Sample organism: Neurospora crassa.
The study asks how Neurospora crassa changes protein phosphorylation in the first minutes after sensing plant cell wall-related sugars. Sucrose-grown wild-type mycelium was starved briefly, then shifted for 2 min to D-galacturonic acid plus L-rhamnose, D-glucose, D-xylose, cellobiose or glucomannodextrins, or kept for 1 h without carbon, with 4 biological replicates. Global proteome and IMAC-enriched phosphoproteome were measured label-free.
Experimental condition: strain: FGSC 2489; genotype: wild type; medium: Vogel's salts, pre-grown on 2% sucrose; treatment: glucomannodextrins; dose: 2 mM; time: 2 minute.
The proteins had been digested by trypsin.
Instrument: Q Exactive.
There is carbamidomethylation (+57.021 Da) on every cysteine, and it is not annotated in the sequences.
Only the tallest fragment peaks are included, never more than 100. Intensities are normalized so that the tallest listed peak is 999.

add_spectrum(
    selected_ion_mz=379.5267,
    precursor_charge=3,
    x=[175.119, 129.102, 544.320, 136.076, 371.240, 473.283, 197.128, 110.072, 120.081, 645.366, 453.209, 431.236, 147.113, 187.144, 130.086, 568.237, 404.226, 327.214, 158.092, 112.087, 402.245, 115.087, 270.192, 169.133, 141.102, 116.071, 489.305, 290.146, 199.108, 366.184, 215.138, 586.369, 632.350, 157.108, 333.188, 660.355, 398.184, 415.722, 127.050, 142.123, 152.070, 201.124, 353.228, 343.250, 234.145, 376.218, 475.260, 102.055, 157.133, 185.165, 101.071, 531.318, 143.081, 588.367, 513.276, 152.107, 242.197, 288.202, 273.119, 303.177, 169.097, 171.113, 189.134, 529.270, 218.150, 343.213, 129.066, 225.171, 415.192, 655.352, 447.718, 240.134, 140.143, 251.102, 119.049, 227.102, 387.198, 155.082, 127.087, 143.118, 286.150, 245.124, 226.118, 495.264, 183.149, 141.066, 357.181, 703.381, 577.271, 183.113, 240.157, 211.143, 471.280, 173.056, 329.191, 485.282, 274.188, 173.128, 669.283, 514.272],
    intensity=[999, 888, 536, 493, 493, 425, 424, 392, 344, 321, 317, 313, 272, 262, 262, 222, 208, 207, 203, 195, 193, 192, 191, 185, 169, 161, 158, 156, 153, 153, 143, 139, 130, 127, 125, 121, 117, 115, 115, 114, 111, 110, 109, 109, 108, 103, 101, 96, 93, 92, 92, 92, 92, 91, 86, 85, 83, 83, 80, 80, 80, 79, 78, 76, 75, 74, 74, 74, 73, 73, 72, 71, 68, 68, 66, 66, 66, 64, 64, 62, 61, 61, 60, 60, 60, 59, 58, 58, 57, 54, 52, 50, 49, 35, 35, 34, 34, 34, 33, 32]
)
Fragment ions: 112.087 immonium R-NH3, 127.087 b2-NH3++, 136.076 immonium Y, 157.108 y1-H2O+, 158.092 y1-NH3+, 175.119 y1+, 242.197 a2+, 270.192 b2+, 273.119 y2-NH3+, 290.146 y2+, 353.228 b3-H2O+, 371.240 b3+, 453.209 y3+, 568.237 y4+, 669.283 y5+
Proposed sequence: RLTPTDYDR
Confidence: confident
Other contenders: nothing close
Modified residues: none | Intensity explained: 25% | Bond coverage: 7 of 8 | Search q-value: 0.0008 | Neutral mass: 1135.558 Da